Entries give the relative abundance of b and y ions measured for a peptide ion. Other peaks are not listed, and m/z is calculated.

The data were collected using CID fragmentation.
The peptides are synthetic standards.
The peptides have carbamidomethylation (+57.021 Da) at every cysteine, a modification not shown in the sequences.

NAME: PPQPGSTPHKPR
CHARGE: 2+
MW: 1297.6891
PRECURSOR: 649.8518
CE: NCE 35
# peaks
	1201.644 <31> = y11
	1124.585 <11> = b11
	1104.591 <90> = y10
	1027.532 <94> = b10
	976.532 <999> = y9
	899.437 <46> = b9
	879.480 <28> = y8
	822.458 <39> = y7
	762.378 <3> = b8
	735.426 <51> = y6
	665.325 <20> = b7
	634.378 <218> = y5
	601.325 <504> = y11++
	564.278 <27> = b6
	552.799 <70> = y10++
	514.270 <19> = b10++
	488.770 <140> = y9++
	477.246 <18> = b5
	420.224 <16> = b4
	400.267 <33> = y3
	323.171 <211> = b3
	272.172 <166> = y2
	195.113 <6> = b2

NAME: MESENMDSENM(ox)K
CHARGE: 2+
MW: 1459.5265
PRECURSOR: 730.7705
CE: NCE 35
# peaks
	1329.493 <46> = y11
	1314.428 <84> = b11
	1200.451 <999> = y10
	1167.393 <46> = b10
	1113.419 <160> = y9
	1053.350 <114> = b9
	984.376 <487> = y8
	924.307 <36> = b8
	870.333 <340> = y7
	837.275 <281> = b7
	739.293 <481> = y6
	722.248 <752> = b6
	665.250 <78> = y11++
	624.266 <559> = y5
	600.729 <335> = y10++
	591.208 <214> = b5
	557.213 <7> = y9++
	537.234 <126> = y4
	492.692 <28> = y8++
	477.165 <96> = b4
	408.191 <219> = y3
	370.150 <2> = y6++
	348.122 <52> = b3
	294.148 <51> = y2
	261.090 <215> = b2

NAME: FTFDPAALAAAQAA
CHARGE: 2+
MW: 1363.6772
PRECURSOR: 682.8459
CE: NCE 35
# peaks
	1217.616 <2> = y13
	1204.600 <74> = b12
	1116.568 <6> = y12
	1076.541 <68> = b11
	1005.504 <163> = b10
	969.500 <45> = y11
	934.467 <343> = b9
	863.430 <999> = b8
	854.473 <115> = y10
	757.420 <12> = y9
	750.346 <284> = b7
	615.346 <338> = y7
	608.271 <36> = b5
	511.219 <137> = b4
	502.262 <778> = y6
	431.225 <184> = y5
	396.192 <44> = b3
	360.188 <80> = y4
	289.151 <48> = y3
	249.123 <7> = b2

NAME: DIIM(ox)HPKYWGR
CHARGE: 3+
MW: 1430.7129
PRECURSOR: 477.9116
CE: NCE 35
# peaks
	1090.525 <1> = y8
	943.490 <5> = y7
	851.444 <2> = b7
	806.431 <14> = y6
	723.349 <1> = b6
	709.378 <6> = y5
	658.850 <5> = y10++
	629.308 <4> = b10++
	626.297 <34> = b5
	602.308 <999> = y9++
	581.283 <28> = y4
	545.766 <258> = y8++
	507.758 <6> = b8++
	489.238 <5> = b4
	472.248 <94> = y7++
	426.226 <10> = b7++
	418.220 <13> = y3
	403.719 <115> = y6++
	362.178 <3> = b6++
	355.193 <7> = y5++
	342.202 <17> = b3
	291.145 <3> = y4++
	232.140 <5> = y2
	229.118 <98> = b2
	209.614 <1> = y3++
	175.119 <8> = y1

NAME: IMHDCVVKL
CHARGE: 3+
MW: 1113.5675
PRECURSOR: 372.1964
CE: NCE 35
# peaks
	870.450 <6> = y7
	855.385 <20> = b7
	756.317 <10> = b6
	733.391 <18> = y6
	657.248 <41> = b5
	618.364 <30> = y5
	501.249 <999> = y8++
	497.218 <37> = b4
	492.244 <52> = b8++
	458.334 <76> = y4
	435.729 <210> = y7++
	428.196 <5> = b7++
	382.191 <20> = b3
	359.265 <277> = y3
	329.128 <45> = b5++
	309.686 <46> = y5++
	260.197 <50> = y2
	249.112 <57> = b4++
	245.132 <13> = b2
	229.670 <19> = y4++
	191.599 <2> = b3++
	180.136 <4> = y3++
	132.102 <45> = y1

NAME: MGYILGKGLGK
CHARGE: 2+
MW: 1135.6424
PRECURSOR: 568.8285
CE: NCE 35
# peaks
	1005.609 <119> = y10
	990.544 <58> = b10
	948.588 <67> = y9
	933.523 <133> = b9
	820.439 <27> = b8
	785.524 <417> = y8
	763.417 <32> = b7
	672.440 <999> = y7
	635.322 <28> = b6
	578.301 <57> = b5
	559.356 <914> = y6
	503.308 <375> = y10++
	502.335 <92> = y5
	495.776 <7> = b10++
	474.797 <318> = y9++
	467.265 <5> = b9++
	465.217 <189> = b4
	410.723 <3> = b8++
	393.266 <51> = y8++
	382.212 <2> = b7++
	374.240 <164> = y4
	352.133 <582> = b3
	336.724 <16> = y7++
	317.218 <23> = y3
	280.182 <2> = y6++
	204.134 <58> = y2
	189.069 <30> = b2